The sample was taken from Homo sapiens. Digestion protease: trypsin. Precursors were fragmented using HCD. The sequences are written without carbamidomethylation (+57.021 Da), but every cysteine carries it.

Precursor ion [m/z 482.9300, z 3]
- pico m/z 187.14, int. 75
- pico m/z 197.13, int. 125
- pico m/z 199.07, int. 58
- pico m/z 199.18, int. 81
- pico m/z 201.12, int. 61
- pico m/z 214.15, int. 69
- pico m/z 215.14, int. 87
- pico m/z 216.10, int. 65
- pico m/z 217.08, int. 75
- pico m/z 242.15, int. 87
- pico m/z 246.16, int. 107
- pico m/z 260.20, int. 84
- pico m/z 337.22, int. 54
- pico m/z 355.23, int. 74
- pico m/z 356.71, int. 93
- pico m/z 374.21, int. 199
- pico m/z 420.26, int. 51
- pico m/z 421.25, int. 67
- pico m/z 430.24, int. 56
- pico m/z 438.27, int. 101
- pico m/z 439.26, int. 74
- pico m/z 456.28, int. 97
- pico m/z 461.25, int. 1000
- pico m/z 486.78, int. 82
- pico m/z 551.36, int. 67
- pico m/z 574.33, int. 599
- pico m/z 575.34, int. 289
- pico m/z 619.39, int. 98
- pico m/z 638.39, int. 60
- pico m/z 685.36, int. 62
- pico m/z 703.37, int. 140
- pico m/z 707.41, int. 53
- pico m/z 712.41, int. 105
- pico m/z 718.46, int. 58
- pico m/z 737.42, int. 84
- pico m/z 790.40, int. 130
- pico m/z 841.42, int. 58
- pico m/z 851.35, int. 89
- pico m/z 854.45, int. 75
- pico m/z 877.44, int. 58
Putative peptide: QLLTLSSELSQAR isolated at M+1 (0.90)
Modifications: none
Theoretical neutral mass: 1444.7886 Da
Backbone bonds with an ion: 10 of 12
Organism: Homo sapiens
Precursor neutral mass: 1445.768 Da (M+1 peak)
Ions assigned:
187.14 internal-LT-CO
197.13 internal-LT-H2O
199.07 internal-SE-H2O
201.12 internal-LS
214.15 a2
215.14 internal-LT
216.10 internal-SQ
217.08 internal-SE
242.15 b2
246.16 y2
355.23 b3
374.21 y3
438.27 b4-H2O
439.26 b4-NH3
456.28 b4
461.25 y4
551.36 b5-H2O
574.33 y5
638.39 b6-H2O
685.36 y6-H2O
703.37 y6
790.40 y7
854.45 b8-H2O
877.44 y8